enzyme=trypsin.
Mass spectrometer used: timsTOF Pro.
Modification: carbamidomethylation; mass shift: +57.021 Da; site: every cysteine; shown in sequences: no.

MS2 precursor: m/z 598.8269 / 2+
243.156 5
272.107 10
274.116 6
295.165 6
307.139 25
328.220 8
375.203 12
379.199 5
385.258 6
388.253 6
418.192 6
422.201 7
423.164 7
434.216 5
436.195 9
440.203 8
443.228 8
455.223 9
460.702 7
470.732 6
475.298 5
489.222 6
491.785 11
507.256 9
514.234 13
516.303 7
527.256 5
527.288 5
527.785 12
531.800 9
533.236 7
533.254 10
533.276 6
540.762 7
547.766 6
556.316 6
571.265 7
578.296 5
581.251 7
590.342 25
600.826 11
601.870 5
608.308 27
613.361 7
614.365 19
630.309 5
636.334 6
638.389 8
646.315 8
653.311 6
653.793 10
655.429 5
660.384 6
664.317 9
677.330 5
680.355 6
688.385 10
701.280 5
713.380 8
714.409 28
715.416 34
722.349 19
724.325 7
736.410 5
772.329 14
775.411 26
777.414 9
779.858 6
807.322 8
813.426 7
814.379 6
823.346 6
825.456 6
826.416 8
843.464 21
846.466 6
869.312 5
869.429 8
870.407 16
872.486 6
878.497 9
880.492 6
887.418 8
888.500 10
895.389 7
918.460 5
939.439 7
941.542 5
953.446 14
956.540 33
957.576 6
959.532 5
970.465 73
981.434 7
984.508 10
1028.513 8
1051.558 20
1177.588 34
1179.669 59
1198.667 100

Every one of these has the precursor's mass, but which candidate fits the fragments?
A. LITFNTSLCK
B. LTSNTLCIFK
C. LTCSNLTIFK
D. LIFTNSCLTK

Answer A: LITFNTSLCK.

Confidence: 0.90
Annotated peaks: 970.47 -> y8 | 608.31 -> y5 | 307.14 -> y2 | 722.35 -> y6 | 953.45 -> y8-NH3 | 777.41 -> b7 | 507.26 -> y4 | 328.22 -> b3 | 869.43 -> y7 | 533.28 -> y9-H2O++ | 872.49 -> b8-H2O | 475.30 -> b4